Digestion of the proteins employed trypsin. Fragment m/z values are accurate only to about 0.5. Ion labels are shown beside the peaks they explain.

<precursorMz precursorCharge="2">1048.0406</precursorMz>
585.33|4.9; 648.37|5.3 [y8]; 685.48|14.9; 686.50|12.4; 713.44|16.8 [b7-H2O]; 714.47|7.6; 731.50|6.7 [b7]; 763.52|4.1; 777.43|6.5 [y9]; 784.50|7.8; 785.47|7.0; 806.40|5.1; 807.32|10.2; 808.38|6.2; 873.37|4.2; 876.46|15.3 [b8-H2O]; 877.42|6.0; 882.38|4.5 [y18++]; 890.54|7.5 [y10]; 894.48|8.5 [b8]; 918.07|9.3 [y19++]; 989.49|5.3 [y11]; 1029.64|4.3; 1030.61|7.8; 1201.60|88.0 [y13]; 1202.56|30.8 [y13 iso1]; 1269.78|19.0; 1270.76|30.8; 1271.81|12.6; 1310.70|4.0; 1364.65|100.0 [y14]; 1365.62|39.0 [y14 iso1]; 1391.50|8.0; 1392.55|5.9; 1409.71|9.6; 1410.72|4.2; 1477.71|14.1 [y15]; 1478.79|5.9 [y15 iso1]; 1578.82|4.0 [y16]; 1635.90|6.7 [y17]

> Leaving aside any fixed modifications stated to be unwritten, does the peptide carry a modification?
None to report.

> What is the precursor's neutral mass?
Neutral mass: 2094.067 Da; formula: (m/z − 1.00728) × 2.

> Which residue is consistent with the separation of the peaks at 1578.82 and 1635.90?
The residue mass of glycine (G) is 57.02, which matches the gap of 57.08.

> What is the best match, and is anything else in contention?
FLAQGTIYPDVIESAGAASGK
Probability correct: 99%
Other contenders: none

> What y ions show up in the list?
y8, y9, y10, y11, y13, y14, y15, y16, y17, y18 and y19.

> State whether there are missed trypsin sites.
It has none.

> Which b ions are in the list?
b7 and b8.

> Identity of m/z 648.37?
The peak at m/z 648.37 is assigned to y8, which represents the last 8 residues (SAGAASGK), charge 1+.